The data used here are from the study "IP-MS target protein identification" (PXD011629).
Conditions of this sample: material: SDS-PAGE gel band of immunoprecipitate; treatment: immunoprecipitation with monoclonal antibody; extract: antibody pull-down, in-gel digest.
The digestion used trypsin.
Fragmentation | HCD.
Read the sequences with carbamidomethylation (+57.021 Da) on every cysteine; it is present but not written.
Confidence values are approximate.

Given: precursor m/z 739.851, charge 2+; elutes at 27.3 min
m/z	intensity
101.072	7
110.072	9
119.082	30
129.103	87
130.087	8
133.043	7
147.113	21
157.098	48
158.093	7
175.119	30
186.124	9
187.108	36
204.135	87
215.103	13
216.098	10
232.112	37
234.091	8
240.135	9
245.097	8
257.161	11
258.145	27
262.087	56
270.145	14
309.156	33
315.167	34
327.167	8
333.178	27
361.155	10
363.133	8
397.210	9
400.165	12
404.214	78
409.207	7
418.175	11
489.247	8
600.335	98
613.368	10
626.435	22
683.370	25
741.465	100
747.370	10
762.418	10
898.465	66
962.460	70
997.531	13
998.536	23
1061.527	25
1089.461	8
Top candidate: GVTCVSQM[+15.9949]PVAEGK, 0.99
Mods: oxidation on M8; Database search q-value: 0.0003; From protein: Mediator of RNA polymerase II transcription subunit 20 (MED20, Q9H944); Species: Homo sapiens; Observed mass: 1477.687 Da
Fragment matches:
Imm-Q: 101.07
a2: 129.10
y1-NH3: 130.09
Imm-C(cam): 133.04
y1: 147.11
b2: 157.10
y2-H2O: 186.12
y2-NH3: 187.11
y2: 204.14
int SQ: 216.10
int TC-CO: 234.09
b3-H2O: 240.14
int M[+15.9949]P: 245.10
b3: 258.15
int TC: 262.09
y3-H2O: 315.17
y3: 333.18
int VTC: 361.16
int SQM[+15.9949]: 363.13
int PVAE: 397.21
b4-H2O: 400.17
y4: 404.21
b4: 418.18
y6: 600.34
y7-CH4SO: 683.37
y7: 747.37
y9-CH4SO: 898.47
y9: 962.46
y10-CH4SO: 997.53
y10: 1061.53